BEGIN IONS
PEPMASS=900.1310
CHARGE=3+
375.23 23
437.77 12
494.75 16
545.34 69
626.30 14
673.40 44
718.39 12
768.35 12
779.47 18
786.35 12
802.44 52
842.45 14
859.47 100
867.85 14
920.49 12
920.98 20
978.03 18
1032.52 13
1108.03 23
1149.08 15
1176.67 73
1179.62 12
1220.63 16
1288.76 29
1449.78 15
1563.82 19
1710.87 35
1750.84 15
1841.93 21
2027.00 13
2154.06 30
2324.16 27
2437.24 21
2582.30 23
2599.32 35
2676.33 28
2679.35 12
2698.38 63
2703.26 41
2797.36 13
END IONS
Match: ETPLKPIPVEALC[+57.0215]DFEGEQGLISR (0.90)
Molecular formula: C119H192N30O39S
Theoretical neutral mass: 2697.3684 Da
Matched intensity: 53%
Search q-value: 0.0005
Precursor neutral mass: 2697.371 Da
Order not shown by the fragments: E1-I7, P8-L12, C13-D14, G20-L21, S23-R24
Fragment matches:
375.23: y3
545.34: y5
673.40: y6
802.44: y7
859.47: y8
494.75: y9(2+)
779.47: b7
1288.76: b12
1563.82: b14
1710.87: b15
2154.06: b19
2324.16: b21
2437.24: b22
842.45: y8-17
2698.38: parent

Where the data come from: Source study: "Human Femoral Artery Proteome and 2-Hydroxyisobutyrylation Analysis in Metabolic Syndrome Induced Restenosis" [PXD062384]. The biological source of the sample is Homo sapiens. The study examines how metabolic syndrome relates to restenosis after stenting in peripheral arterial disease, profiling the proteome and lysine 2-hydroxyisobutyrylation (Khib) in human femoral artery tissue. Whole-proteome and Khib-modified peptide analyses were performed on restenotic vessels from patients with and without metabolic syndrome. Proteins were proteolysed with trypsin. Which instrument? timsTOF Pro. Peaks come from MaxQuant's processed lists, in which most multiply charged fragments are given as 1+.